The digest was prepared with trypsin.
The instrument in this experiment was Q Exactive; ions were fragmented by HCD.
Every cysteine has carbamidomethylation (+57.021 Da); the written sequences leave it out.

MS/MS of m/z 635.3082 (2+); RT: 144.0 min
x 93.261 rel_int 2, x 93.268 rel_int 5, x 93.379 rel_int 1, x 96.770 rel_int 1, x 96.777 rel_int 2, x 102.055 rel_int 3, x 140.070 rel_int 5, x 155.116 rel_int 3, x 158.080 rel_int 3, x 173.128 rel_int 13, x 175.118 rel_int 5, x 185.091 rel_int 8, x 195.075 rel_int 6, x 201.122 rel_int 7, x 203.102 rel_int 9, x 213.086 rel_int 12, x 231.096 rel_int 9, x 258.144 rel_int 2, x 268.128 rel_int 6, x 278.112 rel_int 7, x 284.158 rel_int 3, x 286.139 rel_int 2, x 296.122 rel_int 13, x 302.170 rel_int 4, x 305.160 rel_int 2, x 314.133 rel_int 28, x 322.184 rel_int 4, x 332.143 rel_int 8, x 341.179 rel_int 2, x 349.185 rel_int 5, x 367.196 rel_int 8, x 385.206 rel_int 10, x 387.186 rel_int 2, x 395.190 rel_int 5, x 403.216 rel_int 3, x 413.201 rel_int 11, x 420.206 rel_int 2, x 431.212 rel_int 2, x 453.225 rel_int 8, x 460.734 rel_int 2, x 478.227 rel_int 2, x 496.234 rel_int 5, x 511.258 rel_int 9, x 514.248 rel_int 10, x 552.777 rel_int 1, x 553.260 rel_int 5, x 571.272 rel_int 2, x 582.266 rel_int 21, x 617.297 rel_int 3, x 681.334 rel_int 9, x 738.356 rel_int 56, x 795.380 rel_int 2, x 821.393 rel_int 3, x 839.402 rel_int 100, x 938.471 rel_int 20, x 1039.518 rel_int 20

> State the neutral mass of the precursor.
1268.602 Da, i.e. (m/z − 1.00728) × 2.

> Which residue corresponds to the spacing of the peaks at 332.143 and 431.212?
The observed gap, 99.069, agrees with the residue mass of valine (V), 99.068.

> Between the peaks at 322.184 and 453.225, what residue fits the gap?
The two peaks differ by 131.041; this matches methionine (M), residue mass 131.040.

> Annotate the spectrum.
a1	102.055
int. TV-CO	173.128
y1	175.118
int. TV	201.122
a2	203.102
b2-H2O	213.086
b2	231.096
int. VTG	258.144
int. GVE-H2O	268.128
int. TTV-H2O	284.158
int. GVE	286.139
int. TTV	302.170
y2-NH3	305.160
b3-H2O	314.133
y2	322.184
b3	332.143
int. TGVE	387.186
a4	403.216
b4-H2O	413.201
y7 2+	420.206
b4	431.212
y3	453.225
y8-H2O 2+	460.734
y9-H2O 2+	511.258
b5-H2O	514.248
b6-H2O	571.272
y4	582.266
y5	681.334
y6	738.356
y7-H2O	821.393
y7	839.402
y8	938.471
y9	1039.518

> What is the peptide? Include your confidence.
ETTVTGVEMFR
Confidence: 0.99